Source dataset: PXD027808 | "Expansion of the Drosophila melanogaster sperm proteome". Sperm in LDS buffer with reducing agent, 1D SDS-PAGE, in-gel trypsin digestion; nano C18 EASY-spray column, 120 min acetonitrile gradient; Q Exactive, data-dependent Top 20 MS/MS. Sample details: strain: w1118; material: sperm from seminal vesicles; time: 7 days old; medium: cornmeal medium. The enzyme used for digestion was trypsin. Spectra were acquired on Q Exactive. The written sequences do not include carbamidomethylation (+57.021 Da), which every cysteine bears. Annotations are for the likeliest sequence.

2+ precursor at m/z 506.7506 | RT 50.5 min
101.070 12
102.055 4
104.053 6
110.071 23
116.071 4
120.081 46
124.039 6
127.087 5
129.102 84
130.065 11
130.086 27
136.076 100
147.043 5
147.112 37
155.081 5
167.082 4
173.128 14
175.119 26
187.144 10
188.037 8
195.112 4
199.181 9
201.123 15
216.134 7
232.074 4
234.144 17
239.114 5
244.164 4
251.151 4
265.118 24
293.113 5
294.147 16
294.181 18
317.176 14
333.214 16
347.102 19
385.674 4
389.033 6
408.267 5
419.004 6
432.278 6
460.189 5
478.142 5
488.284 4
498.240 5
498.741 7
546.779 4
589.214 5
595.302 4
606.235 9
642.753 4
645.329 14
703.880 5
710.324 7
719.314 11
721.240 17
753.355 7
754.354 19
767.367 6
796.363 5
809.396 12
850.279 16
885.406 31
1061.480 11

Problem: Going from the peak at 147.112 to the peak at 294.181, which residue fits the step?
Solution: They sit 147.069 apart, and that matches phenylalanine (F) (residue mass 147.068).

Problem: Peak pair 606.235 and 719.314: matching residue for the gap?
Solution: Gap: 113.079 | Match: leucine or isoleucine (L/I) | Residue mass: 113.084

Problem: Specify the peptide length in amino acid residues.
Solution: Its length is 8 residues.

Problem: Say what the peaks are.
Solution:
ion	m/z
imm. M	104.053
imm. F	120.081
y1-H2O	129.102
y1-NH3	130.086
y1	147.112
y2	294.181
precursor-NH3 2+	498.240
b5-NH3	589.214
b5	606.235
b6	719.314
y6	753.355

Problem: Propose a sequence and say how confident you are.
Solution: KMCADIFK, 95%

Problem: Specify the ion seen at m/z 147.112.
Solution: The ion observed at m/z 147.112 is y1. It represents the last residue (K), charge 1+.

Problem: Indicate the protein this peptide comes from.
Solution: GH11706p (Dmel\CG14355, Q9VFM5), residues 446 to 453.

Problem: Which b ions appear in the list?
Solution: b5 and b6.